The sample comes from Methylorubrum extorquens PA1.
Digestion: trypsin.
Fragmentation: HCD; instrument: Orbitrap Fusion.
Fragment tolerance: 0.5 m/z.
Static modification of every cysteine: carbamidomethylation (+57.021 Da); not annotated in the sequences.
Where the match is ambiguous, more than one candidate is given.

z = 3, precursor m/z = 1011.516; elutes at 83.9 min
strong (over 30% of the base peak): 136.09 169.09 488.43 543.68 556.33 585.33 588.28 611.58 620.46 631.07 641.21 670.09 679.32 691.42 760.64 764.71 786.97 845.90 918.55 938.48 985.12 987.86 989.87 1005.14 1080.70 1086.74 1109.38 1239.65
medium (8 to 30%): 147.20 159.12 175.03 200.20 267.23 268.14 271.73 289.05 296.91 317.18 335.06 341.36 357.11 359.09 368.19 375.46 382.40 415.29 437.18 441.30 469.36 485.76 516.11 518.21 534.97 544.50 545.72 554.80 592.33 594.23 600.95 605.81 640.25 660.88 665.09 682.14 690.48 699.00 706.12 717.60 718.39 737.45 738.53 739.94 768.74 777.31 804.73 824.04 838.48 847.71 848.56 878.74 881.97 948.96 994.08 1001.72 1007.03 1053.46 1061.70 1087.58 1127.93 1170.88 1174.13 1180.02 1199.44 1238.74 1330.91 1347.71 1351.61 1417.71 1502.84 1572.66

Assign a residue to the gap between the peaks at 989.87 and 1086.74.
Difference 96.87, in line with proline (P) (residue mass 97.05).

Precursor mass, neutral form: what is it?
The value is 3031.526 Da, the product of (m/z − 1.00728) and 3.

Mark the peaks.
y1 +R: 175.03
y6: 588.28
y8 +AT: 760.64
y10 +AS: 918.55
y11 +A: 989.87
y12 +P: 1086.74
y14 +CT: 1347.71
b3 +RLA: 341.36
b4 +Q: 469.36
b10^2: 554.80
b11 +M: 1239.65
b11^2: 620.46
b12^2 +V: 670.09
b14^2 +AY: 786.97
imm. Y: 136.09
y12 iso1: 1087.58

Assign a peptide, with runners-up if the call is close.
RLAQPEEVANMVAYLCTPAASATTGAALR (prob. 99%)

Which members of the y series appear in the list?
y1, y6, y8, y10, y11, y12 and y14.

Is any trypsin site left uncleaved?
1 (after R1).

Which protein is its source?
Short-chain dehydrogenase/reductase SDR (TK0001_2614, A0A2N9APF2), residues 225 to 253.